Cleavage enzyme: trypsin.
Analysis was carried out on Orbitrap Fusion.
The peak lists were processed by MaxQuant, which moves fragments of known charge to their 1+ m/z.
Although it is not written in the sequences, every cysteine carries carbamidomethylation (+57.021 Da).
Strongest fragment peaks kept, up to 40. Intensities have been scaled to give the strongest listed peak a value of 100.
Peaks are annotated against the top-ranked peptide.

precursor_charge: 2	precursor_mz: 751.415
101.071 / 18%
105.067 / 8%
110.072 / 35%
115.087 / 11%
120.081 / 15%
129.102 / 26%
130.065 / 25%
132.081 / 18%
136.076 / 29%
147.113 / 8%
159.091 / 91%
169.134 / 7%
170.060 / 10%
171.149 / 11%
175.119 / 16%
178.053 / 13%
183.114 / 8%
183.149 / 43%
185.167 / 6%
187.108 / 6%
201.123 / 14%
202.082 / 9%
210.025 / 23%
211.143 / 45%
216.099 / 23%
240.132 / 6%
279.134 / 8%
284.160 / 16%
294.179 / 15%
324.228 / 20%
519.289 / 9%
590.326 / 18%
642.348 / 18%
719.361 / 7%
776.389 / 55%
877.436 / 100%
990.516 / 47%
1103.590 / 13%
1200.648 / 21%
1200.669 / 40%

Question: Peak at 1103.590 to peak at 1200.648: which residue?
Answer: The gap equals 97.058 and corresponds to proline (P), which has a residue mass of 97.053.

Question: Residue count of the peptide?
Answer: 15 residues long.

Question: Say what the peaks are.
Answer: 175.119 (y1); 519.289 (y5); 590.326 (y6); 719.361 (y7); 776.389 (y8); 877.436 (y9); 990.516 (y10); 1103.590 (y11); 1200.648 (y12); 201.123 (b2); 642.348 (y13-H2O²⁺); 183.114 (b2-H2O); 284.160 (b3-H2O); 216.099 (internal AGS); 324.228 (internal PLL)

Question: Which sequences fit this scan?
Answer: LSTPLLTGEAGSLSR (very high, 99%)

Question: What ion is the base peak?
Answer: At m/z 877.436: y9, corresponding to the last 9 residues (TGEAGSLSR), charge 1+.

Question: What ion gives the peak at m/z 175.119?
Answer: m/z 175.119 is labelled y1, which refers to the last residue (R), charge 1+.

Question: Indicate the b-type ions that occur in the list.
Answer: b2.